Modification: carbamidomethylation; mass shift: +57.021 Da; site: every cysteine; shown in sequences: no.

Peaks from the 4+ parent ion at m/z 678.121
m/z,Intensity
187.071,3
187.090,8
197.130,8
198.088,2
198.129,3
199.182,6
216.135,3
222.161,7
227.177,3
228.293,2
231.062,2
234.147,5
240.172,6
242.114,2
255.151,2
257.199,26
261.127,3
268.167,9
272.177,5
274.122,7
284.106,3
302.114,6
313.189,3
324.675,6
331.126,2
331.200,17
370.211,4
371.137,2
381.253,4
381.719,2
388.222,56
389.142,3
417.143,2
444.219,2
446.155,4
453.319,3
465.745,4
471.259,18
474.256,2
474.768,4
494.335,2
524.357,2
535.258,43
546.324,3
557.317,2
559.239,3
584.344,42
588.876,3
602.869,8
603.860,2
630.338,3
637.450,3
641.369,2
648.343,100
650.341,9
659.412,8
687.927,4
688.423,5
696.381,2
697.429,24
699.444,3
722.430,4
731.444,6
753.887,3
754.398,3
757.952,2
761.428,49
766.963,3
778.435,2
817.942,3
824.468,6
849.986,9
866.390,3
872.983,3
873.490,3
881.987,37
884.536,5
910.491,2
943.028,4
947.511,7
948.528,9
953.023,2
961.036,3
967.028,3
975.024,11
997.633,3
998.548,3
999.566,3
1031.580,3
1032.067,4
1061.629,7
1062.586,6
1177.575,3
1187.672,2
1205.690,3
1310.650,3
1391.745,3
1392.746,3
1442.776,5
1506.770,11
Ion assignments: y2 +SK 234.147; y3 +P 331.200; y4 +G 388.222; y5 +M[Oxidation] 535.258; y6 +L 648.343; y6²⁺ 324.675; y7 +L 761.428; y8 +W 947.511; y8²⁺ 474.256; y10 +DD 1177.575; b2 +KK 257.199; b4 +PV 453.319; b5 +A 524.357; b6 +L 637.450; b10²⁺ 546.324; b11²⁺ +L 602.869; b12²⁺ +L 659.412; b13²⁺ +G 687.927; b14²⁺ +S 731.444; b15²⁺ +A 766.963; b16²⁺ +D 824.468; b17²⁺ +D 881.987; b18²⁺ +W 975.024; b19²⁺ +L 1031.580; y2-H2O 216.135; y3-H2O 313.189; y4-H2O 370.211; y5-CH4SO 471.259; y6-CH4SO 584.344; y6-H2O 630.338; y7-CH4SO 697.429; y8-NH3²⁺ 465.745; b2-NH3 240.172; b14-H2O²⁺ 722.430; b15-H2O²⁺ 757.952; b17-H2O²⁺ 872.983; int. AD 187.071; int. PV 197.130; int. LL-CO 199.182; int. LL 227.177; int. DD 231.062; int. GPS 242.114; int. LM[Oxidation] 261.127; int. PVA 268.167; int. DW-CO 274.122; int. DW 302.114; int. GSAD 331.126; int. PVAL 381.253; int. DDW 417.143; int. PVALL 494.335; int. PVALLM[Oxidation] 641.369; b13²⁺ isotope 688.423; b17-H2O²⁺ isotope 873.490
Ranking:
1) KKPVALLM[Oxidation]HGLLGSADDWLLM[Oxidation]GPSK (very high, 99%)
Mods: oxidation on M8 and oxidation on M21
Chemical formula: C122H201N31O34S2
Monoisotopic mass: 2708.4394 Da
Explained intensity: 77%
Bond coverage: 18 of 24
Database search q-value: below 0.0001
Protein: Egg-specific protein (693022, Q17219)
Protein positions: 232-256
Taxon: Bombyx mori
Neutral mass: 2708.455 Da

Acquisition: Sample: Bombyx mori. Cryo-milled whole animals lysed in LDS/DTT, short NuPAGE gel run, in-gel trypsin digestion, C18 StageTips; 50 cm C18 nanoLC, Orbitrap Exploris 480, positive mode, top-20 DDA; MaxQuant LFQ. Recorded for this sample: material: whole animal; time: egg, freshly laid (white); stage: egg. Proteins were subjected to digestion with trypsin. For these measurements the instrument was Orbitrap Exploris 480 and fragmentation was done by HCD.